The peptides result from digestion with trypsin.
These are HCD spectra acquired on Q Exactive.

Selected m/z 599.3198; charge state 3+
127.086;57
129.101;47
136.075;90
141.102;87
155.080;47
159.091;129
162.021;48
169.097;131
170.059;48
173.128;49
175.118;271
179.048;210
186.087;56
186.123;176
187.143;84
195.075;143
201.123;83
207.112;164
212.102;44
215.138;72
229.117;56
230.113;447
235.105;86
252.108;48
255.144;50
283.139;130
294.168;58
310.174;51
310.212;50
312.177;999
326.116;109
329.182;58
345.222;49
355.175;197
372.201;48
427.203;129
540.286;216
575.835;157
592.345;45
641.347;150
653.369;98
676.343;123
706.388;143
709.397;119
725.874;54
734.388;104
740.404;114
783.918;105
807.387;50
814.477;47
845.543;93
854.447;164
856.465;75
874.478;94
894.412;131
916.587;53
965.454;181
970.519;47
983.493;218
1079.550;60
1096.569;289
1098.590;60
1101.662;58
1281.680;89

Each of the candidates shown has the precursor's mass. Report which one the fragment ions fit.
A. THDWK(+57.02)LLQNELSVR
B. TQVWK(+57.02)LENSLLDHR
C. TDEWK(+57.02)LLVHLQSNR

B
Matched b and y ions stand at 3 for A, 15 for B and 1 for C.

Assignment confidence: 90%
Fragment ions:
y1 175.118
y2 312.177
y3 427.203
y4 540.286
y5 653.369
y6 740.404
y7 854.447
y8 983.493
y9 1096.569
y10 1281.680
y10^2 641.347
y11^2 734.388
y12^2 783.918
b2 230.113
b3 329.182
y2-H2O 294.168
y9-NH3 1079.550
y11-NH3^2 725.874
b2-H2O 212.102
SL-CO internal 173.128
SL internal 201.123
LD internal 229.117
WK(+57.02) internal 372.201
immonium W 159.091